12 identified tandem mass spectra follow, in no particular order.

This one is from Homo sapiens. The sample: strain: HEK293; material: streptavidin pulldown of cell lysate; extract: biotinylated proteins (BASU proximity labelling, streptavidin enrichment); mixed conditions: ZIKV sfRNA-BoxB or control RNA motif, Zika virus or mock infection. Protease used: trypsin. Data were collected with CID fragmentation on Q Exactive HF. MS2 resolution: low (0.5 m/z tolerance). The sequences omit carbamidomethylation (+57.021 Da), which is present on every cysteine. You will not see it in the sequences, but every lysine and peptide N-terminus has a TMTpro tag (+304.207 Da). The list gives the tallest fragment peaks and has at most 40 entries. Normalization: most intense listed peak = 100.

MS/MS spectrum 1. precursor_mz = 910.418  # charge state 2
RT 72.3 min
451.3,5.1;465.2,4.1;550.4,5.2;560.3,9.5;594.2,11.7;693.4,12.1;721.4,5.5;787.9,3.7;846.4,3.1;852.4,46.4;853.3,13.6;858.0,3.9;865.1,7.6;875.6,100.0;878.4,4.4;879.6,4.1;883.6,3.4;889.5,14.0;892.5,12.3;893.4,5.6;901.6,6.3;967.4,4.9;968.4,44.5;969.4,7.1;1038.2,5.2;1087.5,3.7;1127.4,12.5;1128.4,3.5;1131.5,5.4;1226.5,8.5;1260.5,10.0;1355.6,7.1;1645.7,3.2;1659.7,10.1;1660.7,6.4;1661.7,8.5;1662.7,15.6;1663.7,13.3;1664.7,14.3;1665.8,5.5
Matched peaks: 852.4 (y7), 968.4 (b5), 853.3 (b4), 1127.4 (y9), 693.4 (b3), 594.2 (b2), 1260.5 (b7), 560.3 (y5), 1226.5 (y10), 1355.6 (y11), 969.4 (b5 iso1), 901.6 (prec-18^2), 1131.5 (b6), 967.4 (y8), 465.2 (b1), 1128.4 (y9 iso1), 1645.7 (b11)
Putative IDs:
1) CEVCDYETNVAR | confident
Modifications: only the fixed ones; Theoretical neutral mass: 1818.8201 Da; Cleavages seen: 8 of 11; Neutral mass: 1818.821 Da

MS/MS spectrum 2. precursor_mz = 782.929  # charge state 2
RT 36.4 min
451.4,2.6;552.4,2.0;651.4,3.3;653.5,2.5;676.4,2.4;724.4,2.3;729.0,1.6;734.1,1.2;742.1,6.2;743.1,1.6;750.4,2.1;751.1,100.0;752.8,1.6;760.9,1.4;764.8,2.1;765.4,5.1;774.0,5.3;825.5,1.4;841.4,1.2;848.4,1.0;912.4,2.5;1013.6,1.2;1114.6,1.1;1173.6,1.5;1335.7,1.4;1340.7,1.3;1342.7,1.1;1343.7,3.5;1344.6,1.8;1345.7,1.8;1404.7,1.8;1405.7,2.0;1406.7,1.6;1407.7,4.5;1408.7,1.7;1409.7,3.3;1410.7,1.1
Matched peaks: 774.0 (prec-18^2), 451.4 (y1), 653.5 (y3), 912.4 (b6), 724.4 (y4), 552.4 (y2), 841.4 (b5)
Putative IDs:
1) SSNM[Oxidation]TATTK | fairly confident
Modifications: oxidation on M4; Theoretical neutral mass: 1563.8424 Da; Cleavages seen: 4 of 8; Protein's organism: Homo sapiens; Neutral mass: 1563.843 Da

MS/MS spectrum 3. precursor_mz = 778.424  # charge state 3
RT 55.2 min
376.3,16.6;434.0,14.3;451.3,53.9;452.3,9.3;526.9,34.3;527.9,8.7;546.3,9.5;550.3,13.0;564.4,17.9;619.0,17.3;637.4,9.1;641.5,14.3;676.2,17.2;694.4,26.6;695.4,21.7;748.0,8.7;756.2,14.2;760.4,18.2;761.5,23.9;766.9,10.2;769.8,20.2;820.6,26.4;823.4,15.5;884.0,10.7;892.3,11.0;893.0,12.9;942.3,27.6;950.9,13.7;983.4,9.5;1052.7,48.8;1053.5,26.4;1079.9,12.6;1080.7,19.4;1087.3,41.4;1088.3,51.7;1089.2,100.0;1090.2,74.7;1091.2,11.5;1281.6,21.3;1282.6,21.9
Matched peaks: 451.3 (y1), 1052.7 (b4), 526.9 (b4^2), 694.4 (y4), 820.6 (b9^2), 1281.6 (y9), 619.0 (b6^2), 676.2 (b7^2), 823.4 (y5), 641.5 (y9^2), 756.2 (b8^2), 950.9 (y12^2), 550.3 (y2), 892.3 (b11^2), 983.4 (y6), 452.3 (y1 iso1), 637.4 (y3)
Putative IDs:
1) EKGEPSNCEGSVK | confident
Modifications: only the fixed ones; Theoretical neutral mass: 2332.2514 Da; Cleavages seen: 9 of 12; Protein's organism: Homo sapiens; Neutral mass: 2332.250 Da

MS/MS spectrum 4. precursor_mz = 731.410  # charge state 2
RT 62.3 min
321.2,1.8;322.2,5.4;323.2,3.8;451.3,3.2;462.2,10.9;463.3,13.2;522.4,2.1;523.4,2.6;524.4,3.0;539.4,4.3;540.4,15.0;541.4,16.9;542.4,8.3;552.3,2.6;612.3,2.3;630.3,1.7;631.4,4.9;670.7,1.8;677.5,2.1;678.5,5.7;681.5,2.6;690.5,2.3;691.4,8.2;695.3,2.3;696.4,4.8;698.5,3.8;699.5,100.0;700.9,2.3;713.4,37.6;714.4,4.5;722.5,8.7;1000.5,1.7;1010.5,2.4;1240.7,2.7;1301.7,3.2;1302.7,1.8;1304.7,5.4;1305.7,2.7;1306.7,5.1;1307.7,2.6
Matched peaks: 462.2 (y5^2), 722.5 (prec-18^2), 539.4 (b2), 451.3 (y1), 681.5 (y3), 552.3 (y2), 1010.5 (y6)
Putative IDs:
1) M[Oxidation]SLEETK | fairly confident
Modifications: oxidation on M1; Theoretical neutral mass: 1460.8042 Da; Cleavages seen: 5 of 6; Protein's organism: Homo sapiens; Neutral mass: 1460.805 Da

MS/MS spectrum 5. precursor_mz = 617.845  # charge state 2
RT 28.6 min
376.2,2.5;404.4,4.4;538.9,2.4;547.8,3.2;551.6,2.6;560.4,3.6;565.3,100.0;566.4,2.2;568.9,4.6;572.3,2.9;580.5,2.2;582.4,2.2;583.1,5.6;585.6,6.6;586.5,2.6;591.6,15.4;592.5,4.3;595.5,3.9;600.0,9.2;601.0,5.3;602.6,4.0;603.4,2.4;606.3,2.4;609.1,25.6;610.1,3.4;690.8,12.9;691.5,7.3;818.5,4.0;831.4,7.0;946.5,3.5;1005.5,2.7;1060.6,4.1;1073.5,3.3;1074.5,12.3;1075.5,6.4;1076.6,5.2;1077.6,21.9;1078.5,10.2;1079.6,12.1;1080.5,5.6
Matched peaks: 609.1 (prec-18^2), 831.4 (y7), 404.4 (b1), 1060.6 (b7), 818.5 (b5), 946.5 (b6), 376.2 (a1)
Putative IDs:
1) VNNSVQNR | fairly confident
Modifications: only the fixed ones; Theoretical neutral mass: 1233.6750 Da; Cleavages seen: 4 of 7; Protein's organism: Homo sapiens; Neutral mass: 1233.675 Da

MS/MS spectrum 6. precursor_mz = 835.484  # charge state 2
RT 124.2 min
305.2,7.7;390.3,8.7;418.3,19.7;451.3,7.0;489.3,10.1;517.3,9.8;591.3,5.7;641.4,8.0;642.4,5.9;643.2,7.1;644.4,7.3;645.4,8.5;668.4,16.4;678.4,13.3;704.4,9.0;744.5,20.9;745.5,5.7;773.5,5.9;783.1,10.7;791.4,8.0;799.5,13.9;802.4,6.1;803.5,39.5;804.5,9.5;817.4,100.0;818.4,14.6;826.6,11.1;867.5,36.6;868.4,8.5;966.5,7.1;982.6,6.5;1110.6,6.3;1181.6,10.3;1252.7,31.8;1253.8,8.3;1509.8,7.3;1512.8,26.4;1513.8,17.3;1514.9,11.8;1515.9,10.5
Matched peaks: 803.5 (b5), 867.5 (y7), 1252.7 (y11), 418.3 (b1), 826.6 (prec-18^2), 1181.6 (y10), 489.3 (b2), 804.5 (b5 iso1), 704.4 (y6), 390.3 (a1), 868.4 (y7 iso1), 1253.8 (y11 iso1), 305.2 (y2-17), 966.5 (b6), 982.6 (y8), 1110.6 (y9)
Putative IDs:
1) IAAQDYIIGVFR | confident
Modifications: only the fixed ones; Theoretical neutral mass: 1668.9524 Da; Cleavages seen: 6 of 11; Protein's organism: Homo sapiens; Neutral mass: 1668.953 Da

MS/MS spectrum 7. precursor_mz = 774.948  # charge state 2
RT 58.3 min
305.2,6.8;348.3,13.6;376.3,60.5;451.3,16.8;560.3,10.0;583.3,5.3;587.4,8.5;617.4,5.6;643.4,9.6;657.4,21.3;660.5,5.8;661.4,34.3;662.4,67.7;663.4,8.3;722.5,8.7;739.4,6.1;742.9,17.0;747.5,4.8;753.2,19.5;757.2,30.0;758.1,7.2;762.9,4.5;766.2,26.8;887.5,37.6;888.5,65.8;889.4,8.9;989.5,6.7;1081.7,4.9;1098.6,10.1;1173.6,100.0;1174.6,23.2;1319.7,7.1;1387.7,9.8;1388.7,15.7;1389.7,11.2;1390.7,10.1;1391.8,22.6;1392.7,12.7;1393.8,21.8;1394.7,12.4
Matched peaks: 1173.6 (y8), 662.4 (y3), 888.5 (y5), 376.3 (b1), 887.5 (b6), 661.4 (b4), 766.2 (prec-18^2), 1174.6 (y8 iso1), 451.3 (y1), 348.3 (a1), 1098.6 (b8), 560.3 (b3), 643.4 (b4-18), 889.4 (y5 iso1), 587.4 (y8^2), 663.4 (y3 iso1), 989.5 (y6), 1081.7 (b8-17)
Putative IDs:
1) APSTPEPNK | confident
Modifications: only the fixed ones; Theoretical neutral mass: 1547.8805 Da; Cleavages seen: 5 of 8; Protein's organism: Homo sapiens; Neutral mass: 1547.881 Da

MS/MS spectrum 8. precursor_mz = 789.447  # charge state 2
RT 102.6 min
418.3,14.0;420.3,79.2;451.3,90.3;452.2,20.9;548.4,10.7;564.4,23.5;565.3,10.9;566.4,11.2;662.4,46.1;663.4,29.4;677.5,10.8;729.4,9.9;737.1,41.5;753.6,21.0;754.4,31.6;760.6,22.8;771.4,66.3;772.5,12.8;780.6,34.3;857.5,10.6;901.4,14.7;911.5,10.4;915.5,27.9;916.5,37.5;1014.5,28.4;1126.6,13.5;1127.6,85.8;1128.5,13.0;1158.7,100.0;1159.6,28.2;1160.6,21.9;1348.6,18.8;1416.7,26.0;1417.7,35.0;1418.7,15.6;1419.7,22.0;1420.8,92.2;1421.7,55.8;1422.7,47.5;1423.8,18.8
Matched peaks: 451.3 (y1), 1127.6 (b7), 780.6 (prec-18^2), 1126.6 (y7), 1128.5 (b7 iso1), 911.5 (y5 or b5)
Putative IDs:
1) FQSLMSEK | fairly confident
Modifications: only the fixed ones; Theoretical neutral mass: 1576.8780 Da; Cleavages seen: 2 of 7; Protein's organism: Homo sapiens; Neutral mass: 1576.879 Da

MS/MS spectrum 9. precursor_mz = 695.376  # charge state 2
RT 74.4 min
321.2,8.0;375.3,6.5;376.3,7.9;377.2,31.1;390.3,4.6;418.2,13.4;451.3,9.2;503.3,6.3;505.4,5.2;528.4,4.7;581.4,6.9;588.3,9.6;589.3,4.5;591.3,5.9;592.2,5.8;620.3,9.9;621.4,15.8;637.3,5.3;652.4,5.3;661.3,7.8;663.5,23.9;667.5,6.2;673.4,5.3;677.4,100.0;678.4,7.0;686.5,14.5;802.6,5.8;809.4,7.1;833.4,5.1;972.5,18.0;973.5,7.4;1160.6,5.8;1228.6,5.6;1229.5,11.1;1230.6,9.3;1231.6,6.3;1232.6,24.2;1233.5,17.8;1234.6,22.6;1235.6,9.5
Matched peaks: 972.5 (y10), 686.5 (prec-18^2), 418.2 (b1), 620.3 (y7-17), 973.5 (b6), 809.4 (y9), 581.4 (b2), 652.4 (b3), 637.3 (y7), 390.3 (a1)
Putative IDs:
1) LYATGYGAGGR | fairly confident
Modifications: only the fixed ones; Theoretical neutral mass: 1388.7373 Da; Cleavages seen: 5 of 10; Protein's organism: Homo sapiens; Neutral mass: 1388.737 Da

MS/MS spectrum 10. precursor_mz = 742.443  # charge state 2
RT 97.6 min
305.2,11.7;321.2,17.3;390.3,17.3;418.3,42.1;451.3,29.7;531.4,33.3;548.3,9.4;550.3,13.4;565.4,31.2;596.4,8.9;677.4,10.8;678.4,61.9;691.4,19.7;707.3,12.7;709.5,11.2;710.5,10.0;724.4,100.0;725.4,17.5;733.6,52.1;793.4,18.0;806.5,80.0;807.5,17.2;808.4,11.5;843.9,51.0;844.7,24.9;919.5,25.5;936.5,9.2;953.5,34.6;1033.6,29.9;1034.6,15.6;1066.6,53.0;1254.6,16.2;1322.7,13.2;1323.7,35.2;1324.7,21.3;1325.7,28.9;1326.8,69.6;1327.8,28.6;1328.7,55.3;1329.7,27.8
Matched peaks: 806.5 (b4), 678.4 (y3), 1066.6 (y6), 733.6 (prec-18^2), 418.3 (b1), 953.5 (y5), 531.4 (b2), 565.4 (y2), 1033.6 (b6), 451.3 (y1), 919.5 (b5), 691.4 (b3), 793.4 (y4), 390.3 (a1), 807.5 (b4 iso1), 1034.6 (b6 iso1), 548.3 (y2-17), 936.5 (y5-17)
Putative IDs:
1) LLCDINK | confident
Modifications: only the fixed ones; Theoretical neutral mass: 1482.8725 Da; Cleavages seen: 6 of 6; Protein's organism: Homo sapiens; Neutral mass: 1482.871 Da

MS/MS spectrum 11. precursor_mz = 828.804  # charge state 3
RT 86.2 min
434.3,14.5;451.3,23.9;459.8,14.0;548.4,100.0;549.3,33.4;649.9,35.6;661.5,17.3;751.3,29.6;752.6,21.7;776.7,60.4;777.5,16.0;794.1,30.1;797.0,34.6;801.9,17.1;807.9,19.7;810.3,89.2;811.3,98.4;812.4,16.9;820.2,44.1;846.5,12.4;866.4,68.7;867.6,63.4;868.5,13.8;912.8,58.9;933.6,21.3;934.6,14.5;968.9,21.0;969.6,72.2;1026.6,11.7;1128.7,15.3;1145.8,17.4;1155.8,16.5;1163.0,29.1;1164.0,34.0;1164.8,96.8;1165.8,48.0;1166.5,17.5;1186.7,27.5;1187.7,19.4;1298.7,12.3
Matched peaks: 548.4 (y2), 810.3 (y10^2), 866.4 (b5), 776.7 (b9^2), 912.8 (b12^2), 820.2 (b10^2), 649.9 (b6^2), 549.3 (y2 iso1), 751.3 (b4), 1186.7 (y9), 451.3 (y1), 933.6 (y6), 968.9 (b13^2), 1187.7 (y9 iso1), 661.5 (y3), 934.6 (y6 iso1), 434.3 (b1), 846.5 (y5), 1298.7 (b6)
Putative IDs:
1) EAMDDKPGVSGQLPK | confident
Modifications: only the fixed ones; Theoretical neutral mass: 2483.3875 Da; Cleavages seen: 9 of 14; Protein's organism: Homo sapiens; Neutral mass: 2483.390 Da

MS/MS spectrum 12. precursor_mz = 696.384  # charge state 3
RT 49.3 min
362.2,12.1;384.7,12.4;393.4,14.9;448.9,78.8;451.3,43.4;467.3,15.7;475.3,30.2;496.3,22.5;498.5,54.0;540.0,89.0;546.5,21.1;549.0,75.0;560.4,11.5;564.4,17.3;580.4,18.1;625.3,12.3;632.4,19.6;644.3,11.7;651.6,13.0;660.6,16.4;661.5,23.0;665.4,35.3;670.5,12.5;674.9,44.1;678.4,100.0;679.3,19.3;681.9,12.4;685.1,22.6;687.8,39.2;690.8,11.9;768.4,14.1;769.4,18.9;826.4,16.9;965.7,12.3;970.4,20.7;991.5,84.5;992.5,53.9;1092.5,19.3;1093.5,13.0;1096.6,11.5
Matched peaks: 540.0 (b8-18^2), 991.5 (y6), 448.9 (b6^2), 549.0 (b8^2), 498.5 (b7^2), 992.5 (y6 iso1), 451.3 (y1), 661.5 (b10^2), 496.3 (y6^2), 1092.5 (y7), 580.4 (y2), 660.6 (y9^2), 768.4 (b5), 1093.5 (y7 iso1), 384.7 (b5^2), 1096.6 (b8)
Putative IDs:
1) AASPHQVTPQADEK | confident
Modifications: only the fixed ones; Theoretical neutral mass: 2086.1304 Da; Cleavages seen: 7 of 13; Protein's organism: Homo sapiens; Neutral mass: 2086.130 Da